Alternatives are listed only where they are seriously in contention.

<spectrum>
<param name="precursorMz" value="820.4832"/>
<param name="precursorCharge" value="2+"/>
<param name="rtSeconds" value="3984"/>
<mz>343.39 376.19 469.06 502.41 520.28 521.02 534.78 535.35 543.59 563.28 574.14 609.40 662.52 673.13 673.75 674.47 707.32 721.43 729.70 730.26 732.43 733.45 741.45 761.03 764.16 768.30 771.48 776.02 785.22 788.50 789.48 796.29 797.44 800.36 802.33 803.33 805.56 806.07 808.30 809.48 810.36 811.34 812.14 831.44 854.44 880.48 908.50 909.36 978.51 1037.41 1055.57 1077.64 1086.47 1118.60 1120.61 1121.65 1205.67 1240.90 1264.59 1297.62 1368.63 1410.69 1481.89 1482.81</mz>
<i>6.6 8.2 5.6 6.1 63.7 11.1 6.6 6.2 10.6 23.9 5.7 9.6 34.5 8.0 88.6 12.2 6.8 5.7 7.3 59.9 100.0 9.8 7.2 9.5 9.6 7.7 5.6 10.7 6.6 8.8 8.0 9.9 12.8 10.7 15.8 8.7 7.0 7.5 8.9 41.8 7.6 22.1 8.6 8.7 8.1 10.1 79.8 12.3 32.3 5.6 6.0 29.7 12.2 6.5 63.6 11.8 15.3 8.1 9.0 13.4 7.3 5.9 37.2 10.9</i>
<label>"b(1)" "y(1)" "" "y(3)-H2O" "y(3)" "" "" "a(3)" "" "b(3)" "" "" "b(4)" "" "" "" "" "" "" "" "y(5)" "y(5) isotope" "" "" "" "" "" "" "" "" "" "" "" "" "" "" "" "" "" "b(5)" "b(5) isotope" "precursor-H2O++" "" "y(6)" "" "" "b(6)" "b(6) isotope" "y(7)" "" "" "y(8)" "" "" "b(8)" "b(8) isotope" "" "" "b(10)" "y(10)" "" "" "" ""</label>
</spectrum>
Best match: (tmt)-LGYVFVPDGSK(tmt) (prob. 0.99)
Modified residues: a TMT 6/10/11-plex tag on the N-terminus and a TMT 6/10/11-plex tag on K11
Mass error: +8.0 ppm
Intensity explained: 53%
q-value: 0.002
From protein: DNA-binding dual transcriptional regulator OmpR (ompR, P0AA18)
Residues: 228-238
Cleavage: one end was not made by the enzyme

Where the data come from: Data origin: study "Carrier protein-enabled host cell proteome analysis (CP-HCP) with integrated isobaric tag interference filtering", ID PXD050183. This one is from Escherichia coli. Recorded for this sample: strain: DH5-alpha; material: cell lysate digest; medium: LB broth. The proteins had been digested by trypsin. Tandem mass spectra were obtained on Orbitrap Fusion by means of CID fragmentation. Fragments were measured at unit resolution, so match them within 0.5 m/z.